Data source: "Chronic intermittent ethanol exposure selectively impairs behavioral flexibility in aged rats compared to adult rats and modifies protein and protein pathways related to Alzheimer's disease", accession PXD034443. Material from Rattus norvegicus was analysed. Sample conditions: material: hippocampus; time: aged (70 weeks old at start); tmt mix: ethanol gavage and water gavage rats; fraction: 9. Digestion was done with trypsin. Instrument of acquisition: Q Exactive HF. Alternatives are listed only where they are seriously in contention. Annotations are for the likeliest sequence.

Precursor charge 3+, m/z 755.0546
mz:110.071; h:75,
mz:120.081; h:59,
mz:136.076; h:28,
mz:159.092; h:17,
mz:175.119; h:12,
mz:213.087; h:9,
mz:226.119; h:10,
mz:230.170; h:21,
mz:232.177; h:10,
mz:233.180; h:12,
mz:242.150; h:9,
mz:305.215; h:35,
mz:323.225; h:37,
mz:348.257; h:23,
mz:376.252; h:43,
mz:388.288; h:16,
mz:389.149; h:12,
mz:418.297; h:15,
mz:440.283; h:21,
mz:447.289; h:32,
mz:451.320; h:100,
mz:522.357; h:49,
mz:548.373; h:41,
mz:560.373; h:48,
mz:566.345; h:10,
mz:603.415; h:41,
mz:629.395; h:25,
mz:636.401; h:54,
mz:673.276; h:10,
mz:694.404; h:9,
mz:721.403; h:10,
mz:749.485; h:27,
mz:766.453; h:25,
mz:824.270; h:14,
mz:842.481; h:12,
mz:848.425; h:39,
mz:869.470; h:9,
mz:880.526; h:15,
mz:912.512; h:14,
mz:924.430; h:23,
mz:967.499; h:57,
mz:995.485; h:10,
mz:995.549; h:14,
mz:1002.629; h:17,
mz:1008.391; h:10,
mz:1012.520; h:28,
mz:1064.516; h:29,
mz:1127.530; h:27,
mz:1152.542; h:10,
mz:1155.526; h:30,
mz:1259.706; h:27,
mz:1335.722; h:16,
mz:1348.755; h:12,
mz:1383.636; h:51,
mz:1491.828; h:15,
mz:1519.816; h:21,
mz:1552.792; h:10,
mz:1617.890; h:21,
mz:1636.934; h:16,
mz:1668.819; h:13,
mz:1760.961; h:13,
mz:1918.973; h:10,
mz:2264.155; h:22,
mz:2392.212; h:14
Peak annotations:
110.071  immonium H
120.081  immonium F
305.215  whole tag
348.257  a1
376.252  b1
389.149  int C[+57.0215]ID
447.289  b2
451.320  y1
522.357  y2
560.373  b3
636.401  y3
749.485  y4
848.425  b5
880.526  y5
967.499  a6
995.485  b6
995.549  y6
1127.530  a7
1155.526  b7
1383.636  b9
1552.792  y10
ID: [+304.2071]-AALC[+47.9847]HFC[+57.0215]IDMLNAK[+304.2071]
Confidence: fairly confident
Next best: none found
Explained intensity: 52% | Source protein: Alpha-soluble NSF attachment protein (Napa, P54921) | Measured neutral mass: 2262.142 Da